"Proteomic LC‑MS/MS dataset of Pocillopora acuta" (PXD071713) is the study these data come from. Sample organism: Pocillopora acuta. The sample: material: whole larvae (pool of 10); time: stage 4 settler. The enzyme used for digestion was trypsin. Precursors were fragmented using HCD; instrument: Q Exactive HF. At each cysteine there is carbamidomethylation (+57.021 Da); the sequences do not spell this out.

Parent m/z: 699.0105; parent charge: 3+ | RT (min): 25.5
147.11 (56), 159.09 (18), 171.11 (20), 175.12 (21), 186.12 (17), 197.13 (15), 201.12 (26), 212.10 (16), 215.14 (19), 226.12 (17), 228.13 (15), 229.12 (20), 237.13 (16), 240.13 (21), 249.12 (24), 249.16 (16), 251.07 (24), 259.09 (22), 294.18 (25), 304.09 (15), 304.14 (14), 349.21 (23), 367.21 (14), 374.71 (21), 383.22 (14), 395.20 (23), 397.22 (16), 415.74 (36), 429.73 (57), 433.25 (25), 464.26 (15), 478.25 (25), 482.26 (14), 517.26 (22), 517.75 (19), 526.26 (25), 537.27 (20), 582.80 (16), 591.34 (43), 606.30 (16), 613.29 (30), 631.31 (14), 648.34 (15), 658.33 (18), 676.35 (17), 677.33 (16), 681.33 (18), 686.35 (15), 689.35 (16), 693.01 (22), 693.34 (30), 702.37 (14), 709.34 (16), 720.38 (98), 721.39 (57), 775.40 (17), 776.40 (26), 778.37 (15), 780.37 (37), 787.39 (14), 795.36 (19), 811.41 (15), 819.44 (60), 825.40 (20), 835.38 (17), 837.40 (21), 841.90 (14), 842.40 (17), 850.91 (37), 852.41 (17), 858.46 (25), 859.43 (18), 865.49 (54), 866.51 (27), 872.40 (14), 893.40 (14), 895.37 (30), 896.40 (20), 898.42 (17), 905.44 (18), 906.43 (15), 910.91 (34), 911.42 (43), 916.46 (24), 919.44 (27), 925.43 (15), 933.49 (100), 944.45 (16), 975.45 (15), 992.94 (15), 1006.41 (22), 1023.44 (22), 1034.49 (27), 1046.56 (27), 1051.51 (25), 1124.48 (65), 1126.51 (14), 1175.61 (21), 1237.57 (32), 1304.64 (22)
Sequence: ASVHGLVGHLTQDNEDQFK
Match probability: 0.99
Elemental formula: C90H139N27O31; Calculated monoisotopic mass: 2094.0130 Da; Precursor error: -1.6 ppm; Explained intensity: 30%; Backbone bonds with an ion: 12 of 18; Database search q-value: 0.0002; From protein: Protein disulfide-isomerase (PMEA_00018578, A0AAU9X7G1); Residues: 230-248; Precursor neutral mass: 2094.010 Da; Stretches of unproven order: A1-V3, G5-G8, N14-E15
Identified fragments:
| m/z | ion |
|---|---|
| 147.11 | y1 |
| 240.13 | b3-H2O |
| 294.18 | y2 |
| 367.21 | a4 |
| 395.20 | b4 |
| 429.73 | b9^2 |
| 537.27 | y4 |
| 613.29 | y16^3 |
| 658.33 | b13^2 |
| 693.01 | prec-H2O^3 |
| 693.34 | prec-NH3^3 |
| 721.39 | b8 |
| 780.37 | y6 |
| 837.40 | b16^2 |
| 841.90 | y15-H2O^2 |
| 842.40 | y15-NH3^2 |
| 850.91 | y15^2 |
| 858.46 | b9 |
| 895.37 | y7 |
| 919.44 | y16^2 |
| 1006.41 | y8-NH3 |
| 1023.44 | y8 |
| 1124.48 | y9 |
| 1237.57 | y10 |
Further peaks fit a co-eluting peptide: QKHTQAVEELNVELETTK [z=3] - y3 349.21, y4 478.25, y5 591.34, y6 720.38, y7 819.44, y8 933.49, y9 1046.56, b9 1051.51, y10 1175.61